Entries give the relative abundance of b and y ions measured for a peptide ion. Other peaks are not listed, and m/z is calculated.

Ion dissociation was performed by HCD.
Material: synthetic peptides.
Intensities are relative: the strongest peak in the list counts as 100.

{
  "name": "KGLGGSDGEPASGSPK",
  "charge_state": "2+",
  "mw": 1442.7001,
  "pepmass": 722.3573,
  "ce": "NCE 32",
  "MZ": [147.113, 186.124, 244.166, 299.208, 331.198, 356.229, 388.219, 401.190, 413.251, 449.717, 475.251, 485.235, 500.283, 528.751, 546.288, 573.257, 600.778, 615.310, 629.799, 643.341, 649.305, 658.310, 672.331, 772.384, 801.374, 829.405, 898.427, 944.432, 969.464, 1031.464, 1056.496, 1088.485, 1113.517, 1145.507, 1200.549, 1258.591, 1297.602, 1315.612],
  "rel_int": [10, 7, 100, 13, 12, 7, 10, 1, 5, 4, 15, 3, 4, 2, 3, 1, 3, 26, 4, 56, 4, 5, 2, 3, 46, 31, 2, 10, 11, 8, 7, 13, 7, 31, 47, 8, 5, 33],
  "ion": ["y1+", "b2+", "y2+", "b3+", "y3+", "b4+", "y4+", "b9++", "b5+", "b10++", "y5+", "b11++", "b6+", "b12++", "y6+", "y13++", "b14++", "b7+", "y14++", "y7+", "b15++", "y15++", "b8+", "y8+", "b9+", "y9+", "b10+", "y10+", "b11+", "y11+", "b12+", "y12+", "b13+", "y13+", "b14+", "y14+", "b15+", "y15+"]
}

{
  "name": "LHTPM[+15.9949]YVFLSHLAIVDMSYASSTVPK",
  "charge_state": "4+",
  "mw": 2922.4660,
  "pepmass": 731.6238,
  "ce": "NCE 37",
  "MZ": [147.113, 244.166, 251.150, 343.234, 352.198, 444.282, 531.314, 596.286, 618.346, 671.834, 689.383, 699.353, 728.376, 759.349, 763.895, 820.437, 852.446, 858.418, 869.971, 927.485, 939.478, 1005.486, 1205.602],
  "rel_int": [19, 100, 74, 4, 53, 4, 7, 35, 31, 9, 40, 3, 11, 3, 27, 10, 13, 7, 4, 18, 8, 3, 8],
  "ion": ["y1+", "y2+", "b2+", "y3+", "b3+", "y4+", "y5+", "b5+", "y6+", "b11++", "y7+", "y13++", "b12++", "b6+", "b13++", "b14++", "y8+", "b7+", "b15++", "b16++", "y9+", "b8+", "b10+"]
}

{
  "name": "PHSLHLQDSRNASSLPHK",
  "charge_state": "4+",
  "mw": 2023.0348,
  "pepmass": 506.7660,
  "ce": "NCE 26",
  "MZ": [147.113, 235.119, 286.651, 343.193, 381.224, 407.222, 435.235, 464.735, 481.908, 484.923, 510.918, 530.610, 548.613, 548.797, 568.304, 572.294, 597.315, 606.310, 626.650, 643.001, 643.323, 670.339, 722.358, 726.881, 765.874, 795.411, 822.416, 853.453, 870.942],
  "rel_int": [28, 36, 17, 6, 12, 7, 3, 20, 6, 13, 12, 9, 11, 40, 4, 25, 85, 22, 19, 100, 71, 43, 3, 22, 9, 4, 31, 3, 5],
  "ion": ["y1+", "b2+", "b5++", "b6++", "y3+", "b7++", "b4+", "b8++", "b13+++", "y13+++", "b14+++", "y14+++", "b15+++", "y10++", "y15+++", "b5+", "y16+++", "y11++", "b17+++", "y17+++", "b11++", "y12++", "b13++", "y13++", "b14++", "y14++", "b15++", "y8+", "b16++"]
}

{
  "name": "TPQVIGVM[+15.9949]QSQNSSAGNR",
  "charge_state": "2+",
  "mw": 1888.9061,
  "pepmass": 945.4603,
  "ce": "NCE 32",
  "MZ": [175.119, 199.108, 327.166, 346.183, 417.220, 426.235, 504.252, 539.319, 591.284, 596.340, 695.409, 705.327, 833.386, 846.410, 894.937, 920.418, 1048.477, 1195.512, 1294.580, 1351.602, 1464.686, 1563.754, 1691.813],
  "rel_int": [13, 7, 46, 13, 16, 100, 13, 26, 14, 12, 11, 15, 16, 4, 9, 33, 32, 37, 10, 91, 47, 14, 4],
  "ion": ["y1+", "b2+", "b3+", "y3+", "y4+", "b4+", "y5+", "b5+", "y6+", "b6+", "b7+", "y7+", "y8+", "y16++", "y17++", "y9+", "y10+", "y11+", "y12+", "y13+", "y14+", "y15+", "y16+"]
}